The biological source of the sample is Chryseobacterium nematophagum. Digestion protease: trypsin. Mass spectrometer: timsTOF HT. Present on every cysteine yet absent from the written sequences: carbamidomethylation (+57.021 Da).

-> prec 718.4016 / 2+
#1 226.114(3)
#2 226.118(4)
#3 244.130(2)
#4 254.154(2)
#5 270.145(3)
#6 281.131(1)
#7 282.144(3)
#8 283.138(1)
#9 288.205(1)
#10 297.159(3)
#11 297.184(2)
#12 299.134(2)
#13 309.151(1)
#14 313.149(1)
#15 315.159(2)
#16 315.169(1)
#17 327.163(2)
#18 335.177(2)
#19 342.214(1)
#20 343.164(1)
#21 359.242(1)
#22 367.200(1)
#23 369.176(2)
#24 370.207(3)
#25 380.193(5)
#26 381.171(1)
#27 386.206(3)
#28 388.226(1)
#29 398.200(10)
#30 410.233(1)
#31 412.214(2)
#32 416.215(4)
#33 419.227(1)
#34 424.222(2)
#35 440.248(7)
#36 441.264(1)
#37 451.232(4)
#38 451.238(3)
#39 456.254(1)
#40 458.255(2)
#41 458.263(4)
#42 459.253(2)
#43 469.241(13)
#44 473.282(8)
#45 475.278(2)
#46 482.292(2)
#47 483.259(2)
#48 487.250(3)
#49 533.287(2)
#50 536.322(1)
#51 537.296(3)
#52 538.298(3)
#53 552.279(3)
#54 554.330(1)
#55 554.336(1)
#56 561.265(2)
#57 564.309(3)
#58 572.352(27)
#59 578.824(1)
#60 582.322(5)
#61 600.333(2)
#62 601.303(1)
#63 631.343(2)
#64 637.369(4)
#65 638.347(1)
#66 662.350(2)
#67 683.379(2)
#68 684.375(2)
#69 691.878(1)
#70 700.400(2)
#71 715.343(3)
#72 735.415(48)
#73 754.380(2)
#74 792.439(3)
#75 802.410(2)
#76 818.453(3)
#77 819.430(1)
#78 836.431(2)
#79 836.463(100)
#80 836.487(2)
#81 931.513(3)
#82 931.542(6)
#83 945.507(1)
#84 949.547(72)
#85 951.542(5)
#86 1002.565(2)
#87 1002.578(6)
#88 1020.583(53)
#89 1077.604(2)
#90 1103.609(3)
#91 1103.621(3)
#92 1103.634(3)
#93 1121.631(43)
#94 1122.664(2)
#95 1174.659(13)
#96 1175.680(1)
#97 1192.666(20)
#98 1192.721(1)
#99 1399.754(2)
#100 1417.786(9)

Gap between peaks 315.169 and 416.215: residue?
Gap: 101.046 | Match: threonine (T) | Residue mass: 101.048

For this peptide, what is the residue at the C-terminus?
R, arginine.

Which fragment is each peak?
y2 +LR at 288.21 | y3 +A at 359.24 | y4 +N at 473.28 | y5 +V at 572.35 | y6 +Y at 735.42 | y7 +T at 836.46 | y8 +L at 949.55 | y8++ at 475.28 | y9 +A at 1020.58 | y10 +T at 1121.63 | y11 +A at 1192.67 | b3 +GSV at 244.13 | b4 +A at 315.17 | b5 +T at 416.22 | b6 +A at 487.25 | b7 +L at 600.33 | y3-NH3 at 342.21 | y4-NH3 at 456.25 | y7-H2O at 818.45 | y7-NH3 at 819.43 | y8-H2O at 931.54 | y9-H2O at 1002.58 | y10-H2O at 1103.62 | y11-H2O at 1174.66 | y12-H2O++ at 637.37 | b3-H2O at 226.12 | b4-H2O at 297.16 | b5-H2O at 398.20 | b6-H2O at 469.24 | b7-H2O at 582.32 | b8-H2O at 683.38 | b10-H2O at 945.51 | a6 at 459.25

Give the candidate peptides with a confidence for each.
#1 GSVATALTYVNALR	near certain, 99%